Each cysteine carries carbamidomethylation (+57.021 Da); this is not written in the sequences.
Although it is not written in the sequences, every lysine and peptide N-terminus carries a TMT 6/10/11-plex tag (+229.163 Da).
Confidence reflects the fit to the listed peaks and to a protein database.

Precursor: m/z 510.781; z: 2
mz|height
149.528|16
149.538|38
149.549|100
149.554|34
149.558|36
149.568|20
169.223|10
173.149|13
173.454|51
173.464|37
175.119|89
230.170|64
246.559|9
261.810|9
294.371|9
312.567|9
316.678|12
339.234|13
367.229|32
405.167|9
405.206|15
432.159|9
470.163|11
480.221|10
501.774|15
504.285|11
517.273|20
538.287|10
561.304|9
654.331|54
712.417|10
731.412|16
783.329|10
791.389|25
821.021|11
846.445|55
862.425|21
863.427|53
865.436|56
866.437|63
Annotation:
y1+: 175.119
y5+: 517.273
y6+: 654.331
b1+: 367.229
b2+: 504.285
b3+: 561.304
b4++: 316.678
b5+: 731.412
b6+: 846.445
a1+: 339.234
parent-H2O++: 501.774
whole tag: 230.170
Top hit: HHGAVDR
Certainty: secure
Modified residues: only the fixed ones; Theoretical neutral mass: 1019.5464 Da; Intensity explained: 36%; Protein match: Receptor expression-enhancing protein 6 (REEP6, Q96HR9); Measured neutral mass: 1019.547 Da; Stretches of unproven order: none

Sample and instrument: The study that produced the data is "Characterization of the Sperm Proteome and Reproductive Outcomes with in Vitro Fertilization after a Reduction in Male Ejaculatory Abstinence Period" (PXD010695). Sample: Homo sapiens. Recorded for this sample: material: sperm from semen; clinical group: normal. Proteolysis: trypsin. MS2 spectra: HCD, acquired on Orbitrap Fusion.